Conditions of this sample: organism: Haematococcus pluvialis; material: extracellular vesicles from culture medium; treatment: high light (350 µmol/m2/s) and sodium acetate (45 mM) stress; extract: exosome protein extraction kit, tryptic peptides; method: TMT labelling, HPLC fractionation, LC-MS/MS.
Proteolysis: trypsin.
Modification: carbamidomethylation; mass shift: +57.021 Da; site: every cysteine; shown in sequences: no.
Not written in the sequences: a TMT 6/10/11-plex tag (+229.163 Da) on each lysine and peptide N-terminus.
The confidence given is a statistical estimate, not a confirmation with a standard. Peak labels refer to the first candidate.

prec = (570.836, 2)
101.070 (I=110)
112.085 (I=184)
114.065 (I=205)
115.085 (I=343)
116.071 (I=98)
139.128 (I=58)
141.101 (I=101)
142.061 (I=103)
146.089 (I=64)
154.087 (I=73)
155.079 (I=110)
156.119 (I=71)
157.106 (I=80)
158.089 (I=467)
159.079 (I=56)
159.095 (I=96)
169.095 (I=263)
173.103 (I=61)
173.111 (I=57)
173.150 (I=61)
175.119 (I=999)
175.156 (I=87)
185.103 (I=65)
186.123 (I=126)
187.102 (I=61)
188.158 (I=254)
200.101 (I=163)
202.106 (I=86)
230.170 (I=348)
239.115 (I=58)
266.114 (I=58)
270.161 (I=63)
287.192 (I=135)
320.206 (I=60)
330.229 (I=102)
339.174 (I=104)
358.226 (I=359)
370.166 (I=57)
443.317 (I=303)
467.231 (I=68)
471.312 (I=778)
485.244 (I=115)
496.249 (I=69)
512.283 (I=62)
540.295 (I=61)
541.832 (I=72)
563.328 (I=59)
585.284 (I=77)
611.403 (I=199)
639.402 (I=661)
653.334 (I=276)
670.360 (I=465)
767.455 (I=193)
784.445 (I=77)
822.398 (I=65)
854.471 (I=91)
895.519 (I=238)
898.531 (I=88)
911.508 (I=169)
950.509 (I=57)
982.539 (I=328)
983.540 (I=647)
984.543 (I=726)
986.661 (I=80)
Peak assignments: y1 (175.119) | y6 (670.360) | y8 (854.471) | b1 (287.192) | b2 (358.226) | b3 (471.312) | b5 (639.402) | b6 (767.455) | b7 (895.519) | y4-NH3 (485.244) | y6-NH3 (653.334) | a2 (330.229) | a3 (443.317) | a5 (611.403) | PAQQA internal (496.249) | Q immonium (101.070) | R-NH3 immonium (112.085) | whole tag (230.170)
Peptide: GALPAQQAR
Chance of being right: 0.99
Elemental formula: C46[13C]4H86N15[15N]O14
Matched intensity: 47%
Bonds covered: 7 of 8
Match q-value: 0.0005
Source protein: Dynein heavy chain linker domain-containing protein (HaLaN_20891, A0A699ZKL7)
Neutral mass: 1139.657 Da